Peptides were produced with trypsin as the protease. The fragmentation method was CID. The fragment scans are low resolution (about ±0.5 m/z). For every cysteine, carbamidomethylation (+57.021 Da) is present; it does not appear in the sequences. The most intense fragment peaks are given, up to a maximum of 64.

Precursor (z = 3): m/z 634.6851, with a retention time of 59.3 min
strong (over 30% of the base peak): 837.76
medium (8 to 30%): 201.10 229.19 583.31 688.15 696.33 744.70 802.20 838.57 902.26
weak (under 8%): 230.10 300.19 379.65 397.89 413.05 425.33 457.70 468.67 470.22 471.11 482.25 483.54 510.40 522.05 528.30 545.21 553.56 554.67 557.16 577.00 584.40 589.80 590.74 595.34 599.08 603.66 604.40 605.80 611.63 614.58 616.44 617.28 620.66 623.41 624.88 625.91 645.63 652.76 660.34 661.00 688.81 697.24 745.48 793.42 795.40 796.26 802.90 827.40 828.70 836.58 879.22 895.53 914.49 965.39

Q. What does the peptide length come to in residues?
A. A total of 18 residues.

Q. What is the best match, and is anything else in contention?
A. VEADLAGHGQEVLIGLFK[+6.0201]
Estimated confidence: confident

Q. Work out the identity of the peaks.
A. {"a2": 201.10, "b2": 229.19, "y4": 470.22, "y4 13C": 471.11, "b5": 528.30, "y5": 583.31, "y5 13C": 584.40, "b6": 599.08, "b13++": 660.34, "y13++": 688.15, "y6": 696.33, "y6 13C": 697.24, "y14++": 744.70, "y7": 795.40, "y7 13C": 796.26, "y15++ or b16++": 802.20, "y16++": 837.76, "y17++": 902.26}

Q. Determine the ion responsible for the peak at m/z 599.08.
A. Peak at m/z 599.08, assigned b6: the first 6 residues (VEADLA), charge 1+.

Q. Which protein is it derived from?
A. Myoglobin (Mb, P04247), residues 18 to 35.

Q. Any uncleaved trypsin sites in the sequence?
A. Missed cleavages: none.

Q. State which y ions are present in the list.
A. y4, y5, y6, y7, y13, y14, y16 and y17.